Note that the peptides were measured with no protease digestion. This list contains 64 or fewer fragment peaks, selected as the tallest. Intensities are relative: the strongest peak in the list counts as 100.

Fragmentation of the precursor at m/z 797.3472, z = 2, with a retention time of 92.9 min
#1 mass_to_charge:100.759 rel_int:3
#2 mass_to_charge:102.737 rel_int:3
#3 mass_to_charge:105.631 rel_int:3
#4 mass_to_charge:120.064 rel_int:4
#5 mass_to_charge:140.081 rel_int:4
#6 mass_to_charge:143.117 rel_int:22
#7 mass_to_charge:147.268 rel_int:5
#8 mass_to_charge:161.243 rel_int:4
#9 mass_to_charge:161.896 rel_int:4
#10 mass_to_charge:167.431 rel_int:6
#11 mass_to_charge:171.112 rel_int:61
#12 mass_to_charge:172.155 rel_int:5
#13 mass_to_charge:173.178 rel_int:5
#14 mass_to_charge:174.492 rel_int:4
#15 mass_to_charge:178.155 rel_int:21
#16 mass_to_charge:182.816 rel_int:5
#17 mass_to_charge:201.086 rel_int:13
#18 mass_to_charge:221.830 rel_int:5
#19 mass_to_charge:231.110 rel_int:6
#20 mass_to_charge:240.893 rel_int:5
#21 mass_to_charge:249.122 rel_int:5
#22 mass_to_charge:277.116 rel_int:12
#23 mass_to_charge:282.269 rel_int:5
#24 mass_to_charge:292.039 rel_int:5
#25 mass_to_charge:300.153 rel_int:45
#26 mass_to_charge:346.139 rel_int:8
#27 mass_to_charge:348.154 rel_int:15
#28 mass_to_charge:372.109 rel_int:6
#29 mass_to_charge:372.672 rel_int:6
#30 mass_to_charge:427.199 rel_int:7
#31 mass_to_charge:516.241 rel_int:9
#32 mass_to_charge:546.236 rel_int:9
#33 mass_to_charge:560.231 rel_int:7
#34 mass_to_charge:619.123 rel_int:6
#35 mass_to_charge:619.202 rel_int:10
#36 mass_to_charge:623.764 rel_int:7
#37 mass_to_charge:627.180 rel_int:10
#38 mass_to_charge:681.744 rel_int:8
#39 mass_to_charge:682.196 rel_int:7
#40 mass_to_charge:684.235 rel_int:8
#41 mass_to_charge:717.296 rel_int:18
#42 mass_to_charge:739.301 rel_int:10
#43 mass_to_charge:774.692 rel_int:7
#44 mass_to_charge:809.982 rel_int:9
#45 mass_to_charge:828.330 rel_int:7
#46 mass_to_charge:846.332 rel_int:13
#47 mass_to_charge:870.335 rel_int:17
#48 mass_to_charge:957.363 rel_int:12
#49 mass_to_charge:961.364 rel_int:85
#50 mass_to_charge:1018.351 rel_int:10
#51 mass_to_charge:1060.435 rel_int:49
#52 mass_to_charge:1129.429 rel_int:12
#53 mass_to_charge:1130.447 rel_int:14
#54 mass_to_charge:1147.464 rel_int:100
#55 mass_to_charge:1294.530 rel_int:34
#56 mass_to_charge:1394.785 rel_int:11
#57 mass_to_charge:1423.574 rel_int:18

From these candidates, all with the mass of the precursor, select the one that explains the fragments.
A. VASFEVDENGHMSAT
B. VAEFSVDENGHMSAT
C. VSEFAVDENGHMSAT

Answer: B
Matched b and y ion counts: 8 for A, 11 for B and 6 for C.

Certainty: secure, 99%
Peak identities: y(11) = 1147.464, y(9) = 961.364, b(2) = 171.112, y(10) = 1060.435, b(3) = 300.153, y(12) = 1294.530, a(2) = 143.117, y(7) = 717.296, y(13) = 1423.574, int(AEF) = 348.154, y(11)-NH3 = 1130.447, y(8) = 846.332, int(AE) = 201.086, int(EF) = 277.116, y(14)-NH3^2 = 739.301, b(5)-H2O = 516.241, y(5) = 546.236, y(8)-H2O = 828.330, int(EF-CO) = 249.122, y(1) = 120.064